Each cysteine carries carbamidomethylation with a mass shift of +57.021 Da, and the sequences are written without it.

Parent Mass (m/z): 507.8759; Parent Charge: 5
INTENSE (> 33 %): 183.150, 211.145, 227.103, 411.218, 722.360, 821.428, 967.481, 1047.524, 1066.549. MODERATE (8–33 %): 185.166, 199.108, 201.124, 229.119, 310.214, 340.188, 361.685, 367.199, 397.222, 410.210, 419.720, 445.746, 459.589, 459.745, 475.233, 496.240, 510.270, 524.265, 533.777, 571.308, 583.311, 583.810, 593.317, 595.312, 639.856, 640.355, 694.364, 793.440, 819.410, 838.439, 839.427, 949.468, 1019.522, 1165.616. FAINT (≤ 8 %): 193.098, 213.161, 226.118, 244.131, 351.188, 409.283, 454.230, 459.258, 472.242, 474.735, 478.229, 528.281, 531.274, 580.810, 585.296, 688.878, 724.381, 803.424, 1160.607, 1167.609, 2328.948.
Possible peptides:
#1 GHRIEEVPELPLVVEDKVEGYK - 0.99
Precursor error: +2.0 ppm
Explained intensity: 86%
Bonds covered: 15 of 21
Protein: Large ribosomal subunit protein uL4 (RPL4, P36578)
Measured neutral mass: 2534.343 Da
Stretches of unproven order: G1-R3, I4-E5, D16-K17, G20-K22
Fragment annotation:
- 821.43: b7
- 722.36: b6
- 227.10: PE internal
- 183.15: LP-CO internal
- 1047.52: b9
- 967.48: y8
- 211.15: LP internal
- 411.22: b7²⁺
- 1066.55: y9
- 524.27: b9²⁺
- 459.75: b8²⁺
- 199.11: PE-CO internal
- 793.44: a7
- 595.31: y5
- 496.24: y4
- 475.23: y8-H2O²⁺
- 361.69: b6²⁺
- 838.44: y7
- 533.78: y9²⁺
- 310.21: PLV internal
- 583.81: y10²⁺+i
- 583.31: y10²⁺
- 1165.62: y10
- 340.19: PEL internal
- 593.32: b5
- 185.17: LV-CO internal
- 367.20: y3
- 694.36: a6
- 201.12: EV-CO internal
- 229.12: EV internal
- 949.47: y8-H2O
- 640.36: y11²⁺+i
- 419.72: y7²⁺
- 639.86: y11²⁺
- 1160.61: b10
- 580.81: b10²⁺
- 459.26: y12³⁺
- 244.13: DK internal
- 803.42: b7-H2O
- 351.19: b3
- 472.24: VEDK internal
- 213.16: LV internal
- 478.23: y4-H2O
- 409.28: PLVV internal
- 528.28: RIEE internal

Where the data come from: Sample origin: Homo sapiens. Sample conditions: material: cultured colon cancer cells; method: Q Exactive LC-MS/MS. Proteins were digested with trypsin. Ion dissociation was performed by HCD.